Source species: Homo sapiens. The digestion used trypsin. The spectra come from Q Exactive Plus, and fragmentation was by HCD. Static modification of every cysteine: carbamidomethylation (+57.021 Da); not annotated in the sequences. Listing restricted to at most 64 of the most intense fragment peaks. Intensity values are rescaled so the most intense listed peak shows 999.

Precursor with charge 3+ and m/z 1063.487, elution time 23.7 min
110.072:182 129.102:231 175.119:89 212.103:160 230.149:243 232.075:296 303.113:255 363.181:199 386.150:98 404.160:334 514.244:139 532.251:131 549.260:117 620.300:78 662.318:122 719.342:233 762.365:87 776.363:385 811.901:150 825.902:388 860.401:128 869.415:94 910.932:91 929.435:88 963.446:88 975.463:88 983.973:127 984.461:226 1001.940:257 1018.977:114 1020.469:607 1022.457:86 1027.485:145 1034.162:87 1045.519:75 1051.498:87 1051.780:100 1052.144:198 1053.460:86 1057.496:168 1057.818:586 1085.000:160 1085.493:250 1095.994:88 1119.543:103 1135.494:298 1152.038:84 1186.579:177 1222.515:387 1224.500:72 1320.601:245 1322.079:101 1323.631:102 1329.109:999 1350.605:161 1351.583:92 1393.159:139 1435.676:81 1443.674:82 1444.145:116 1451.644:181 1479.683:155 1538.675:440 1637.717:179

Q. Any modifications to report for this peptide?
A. Yes, the peptide has deamidation on N20.

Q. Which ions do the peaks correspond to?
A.
* 1329.109 = y24 2+
* 1020.469 = y9
* 1057.818 = parent-NH3 3+
* 1538.675 = y14
* 825.902 = b15 2+
* 1222.515 = y11
* 776.363 = b14 2+
* 404.160 = b4
* 1135.494 = y10
* 232.075 = b2
* 1001.940 = y18 2+
* 303.113 = b3
* 1085.493 = b20 2+ M+1
* 1320.601 = b25 2+
* 230.149 = int. TK
* 719.342 = b13 2+
* 363.181 = y3
* 110.072 = immonium H
* 1451.644 = y13
* 1637.717 = y15
* 1186.579 = b11
* 1057.496 = parent-H2O 3+
* 1350.605 = y12
* 1085.000 = b20 2+
* 1027.485 = b19 2+
* 514.244 = b5-H2O
* 1393.159 = y25 2+
* 532.251 = b5
* 860.401 = b16-H2O 2+
* 983.973 = b18 2+
* 662.318 = b12 2+
* 549.260 = y4
* 1018.977 = b19-NH3 2+
* 1323.631 = b12
* 386.150 = b4-H2O
* 869.415 = b16 2+
* 910.932 = b17-H2O 2+
* 175.119 = y1
* 963.446 = y8
* 975.463 = b18-NH3 2+
* 1443.674 = y26 2+
* 620.300 = y5

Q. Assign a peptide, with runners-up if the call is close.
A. ACATKPEELSVHNNVSTQSN[Deamidated]GSQQAWGMR 99%